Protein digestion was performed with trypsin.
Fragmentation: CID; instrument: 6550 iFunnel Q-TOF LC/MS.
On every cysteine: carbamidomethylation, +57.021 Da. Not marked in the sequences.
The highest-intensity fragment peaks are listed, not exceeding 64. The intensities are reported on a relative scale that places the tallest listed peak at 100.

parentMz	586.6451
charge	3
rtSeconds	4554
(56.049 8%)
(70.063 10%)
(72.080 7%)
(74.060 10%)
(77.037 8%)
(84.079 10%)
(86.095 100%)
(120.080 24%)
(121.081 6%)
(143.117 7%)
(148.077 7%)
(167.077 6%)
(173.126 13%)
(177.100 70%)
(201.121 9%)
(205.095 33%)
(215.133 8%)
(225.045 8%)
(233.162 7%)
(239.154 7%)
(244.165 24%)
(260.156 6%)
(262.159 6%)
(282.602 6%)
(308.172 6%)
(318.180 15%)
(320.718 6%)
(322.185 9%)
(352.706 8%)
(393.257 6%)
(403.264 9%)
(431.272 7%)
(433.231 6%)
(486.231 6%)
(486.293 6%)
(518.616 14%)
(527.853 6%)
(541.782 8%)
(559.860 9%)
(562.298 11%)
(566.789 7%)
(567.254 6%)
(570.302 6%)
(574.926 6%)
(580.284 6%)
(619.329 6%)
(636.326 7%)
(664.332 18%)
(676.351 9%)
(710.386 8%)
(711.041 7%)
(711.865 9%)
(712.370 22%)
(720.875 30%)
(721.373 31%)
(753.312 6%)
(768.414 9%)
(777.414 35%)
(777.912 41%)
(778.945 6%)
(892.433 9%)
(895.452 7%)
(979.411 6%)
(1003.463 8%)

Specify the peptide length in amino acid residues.
16 residues long.

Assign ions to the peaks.
70.06 Imm-P; 74.06 y1++; 84.08 Imm-K-NH3; 86.10 Imm-L/I; 120.08 Imm-F; 121.08 Imm-F isotope; 177.10 a2; 205.10 b2; 244.17 y2; 308.17 LGH internal; 318.18 b3; 518.62 y14+++; 541.78 b10++; 570.30 b11++; 664.33 y12++; 711.87 y13-H2O++; 712.37 y13-NH3++; 720.88 y13++; 721.37 y13++ isotope; 768.41 y14-H2O++; 777.41 y14++; 777.91 y14++ isotope; 892.43 y8; 1003.46 y9-NH3

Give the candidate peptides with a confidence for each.
GFLLGHLQSEGLDFPK [0.99]